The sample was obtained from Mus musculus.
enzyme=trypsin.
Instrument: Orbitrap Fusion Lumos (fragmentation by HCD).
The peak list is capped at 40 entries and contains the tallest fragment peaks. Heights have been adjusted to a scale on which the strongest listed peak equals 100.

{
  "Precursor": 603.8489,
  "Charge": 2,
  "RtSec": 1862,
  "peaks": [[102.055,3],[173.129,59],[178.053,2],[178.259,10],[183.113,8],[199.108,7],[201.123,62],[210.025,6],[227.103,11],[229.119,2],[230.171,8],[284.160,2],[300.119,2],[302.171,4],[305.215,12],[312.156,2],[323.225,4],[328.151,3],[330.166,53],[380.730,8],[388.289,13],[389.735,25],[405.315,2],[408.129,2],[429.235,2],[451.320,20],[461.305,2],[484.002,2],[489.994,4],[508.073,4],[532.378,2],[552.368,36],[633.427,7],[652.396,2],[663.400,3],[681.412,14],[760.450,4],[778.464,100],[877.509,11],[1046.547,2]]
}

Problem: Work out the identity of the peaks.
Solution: imm. E = 102.055, a2 = 173.129, b2-H2O = 183.113, PE-CO internal = 199.108, b2 = 201.123, PE internal = 227.103, EV internal = 229.119, a3 = 302.171, intact tag = 305.215, b3-H2O = 312.156, PET internal = 328.151, b3 = 330.166, y4-H2O²⁺ = 380.730, y4²⁺ = 389.735, b4 = 429.235, y1 = 451.320, y2 = 552.368, y3-H2O = 663.400, y3 = 681.412, y4-H2O = 760.450, y4 = 778.464

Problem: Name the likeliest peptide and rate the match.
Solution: SIEVPETK[TMTpro]
ID confidence: firm, 99%

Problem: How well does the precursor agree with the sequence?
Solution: The calculated value is m/z 603.8487, and the resulting error is +0.4 ppm.

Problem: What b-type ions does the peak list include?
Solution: b2, b3 and b4.

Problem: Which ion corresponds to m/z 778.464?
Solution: The peak at m/z 778.464 is y4: the last 4 residues (PETK), charge 1+.